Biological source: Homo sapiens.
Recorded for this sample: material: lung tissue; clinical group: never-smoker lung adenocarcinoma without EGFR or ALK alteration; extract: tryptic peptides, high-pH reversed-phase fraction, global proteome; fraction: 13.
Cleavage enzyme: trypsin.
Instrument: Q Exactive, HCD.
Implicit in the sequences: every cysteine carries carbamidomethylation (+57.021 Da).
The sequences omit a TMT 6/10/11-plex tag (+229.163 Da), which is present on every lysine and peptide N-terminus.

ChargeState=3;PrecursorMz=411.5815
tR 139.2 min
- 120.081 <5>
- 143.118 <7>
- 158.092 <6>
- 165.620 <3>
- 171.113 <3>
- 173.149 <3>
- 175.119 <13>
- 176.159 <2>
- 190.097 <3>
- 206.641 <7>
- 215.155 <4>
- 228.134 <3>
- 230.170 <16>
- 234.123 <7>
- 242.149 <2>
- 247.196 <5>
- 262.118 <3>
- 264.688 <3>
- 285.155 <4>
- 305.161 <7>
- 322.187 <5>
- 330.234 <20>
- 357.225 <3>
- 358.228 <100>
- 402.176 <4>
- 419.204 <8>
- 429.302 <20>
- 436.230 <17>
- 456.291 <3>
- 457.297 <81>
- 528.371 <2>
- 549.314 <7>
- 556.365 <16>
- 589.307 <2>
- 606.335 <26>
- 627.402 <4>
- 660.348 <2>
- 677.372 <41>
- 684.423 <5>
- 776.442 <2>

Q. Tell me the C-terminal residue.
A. Arginine, written R.

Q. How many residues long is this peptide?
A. Residues: 9.

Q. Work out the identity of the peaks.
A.
b1: 358.23
b2: 457.30
y6: 677.37
y5: 606.34
a2: 429.30
a1: 330.23
y3: 436.23
b3: 556.37
whole tag: 230.17
y1: 175.12
y3-NH3: 419.20
NF-CO internal: 234.12
VA-CO internal: 143.12
y2-NH3: 305.16
y4: 549.31
y1-NH3: 158.09
y2: 322.19
imm(F): 120.08
b5: 684.42
b4: 627.40
GLN internal: 285.16
LN internal: 228.13
VA internal: 171.11
NF internal: 262.12
y5-NH3: 589.31
y6-NH3: 660.35
a3: 528.37
AGL internal: 242.15
y7: 776.44

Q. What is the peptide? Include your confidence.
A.
1. QVVAGLNFR (99%)

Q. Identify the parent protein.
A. Kininogen-1 (KNG1, P01042), residues 188 to 196.

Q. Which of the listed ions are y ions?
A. y1, y2, y3, y4, y5, y6 and y7.

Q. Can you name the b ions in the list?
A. b1, b2, b3, b4 and b5.